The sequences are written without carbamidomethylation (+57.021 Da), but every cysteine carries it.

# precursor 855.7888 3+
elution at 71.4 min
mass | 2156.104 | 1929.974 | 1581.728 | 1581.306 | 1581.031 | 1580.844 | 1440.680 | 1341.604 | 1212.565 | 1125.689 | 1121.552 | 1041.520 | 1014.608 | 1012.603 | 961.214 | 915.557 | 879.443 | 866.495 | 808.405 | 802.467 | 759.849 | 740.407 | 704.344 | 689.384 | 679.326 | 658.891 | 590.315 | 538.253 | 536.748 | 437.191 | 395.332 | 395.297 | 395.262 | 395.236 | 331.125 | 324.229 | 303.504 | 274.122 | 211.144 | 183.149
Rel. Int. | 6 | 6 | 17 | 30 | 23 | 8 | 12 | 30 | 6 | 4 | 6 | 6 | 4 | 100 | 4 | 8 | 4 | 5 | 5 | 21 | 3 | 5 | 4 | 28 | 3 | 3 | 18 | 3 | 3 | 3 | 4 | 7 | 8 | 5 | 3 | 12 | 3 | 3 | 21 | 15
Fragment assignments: 1012.60 = y9; 1341.60 = b13; 689.38 = y6; 802.47 = y7; 211.14 = LP internal; 590.32 = y5; 183.15 = LP-CO internal; 1440.68 = b14; 324.23 = LPL internal; 915.56 = y8; 1212.57 = b12; 740.41 = b7; 1125.69 = y10; 331.13 = SDQ internal
Peptide call: LGVFSVHNADDGEVLPLIVSDQLK (90%)
Elemental formula: C115H185N29O37 | Monoisotopic mass: 2564.3486 Da | Error: -1.6 ppm | Cleavages seen: 9 of 23 | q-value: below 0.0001

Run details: The analysed material came from Schistosoma mansoni. Conditions of this sample: material: esophageal fragment; time: adult, 45 days after mouse infection. Protease: trypsin.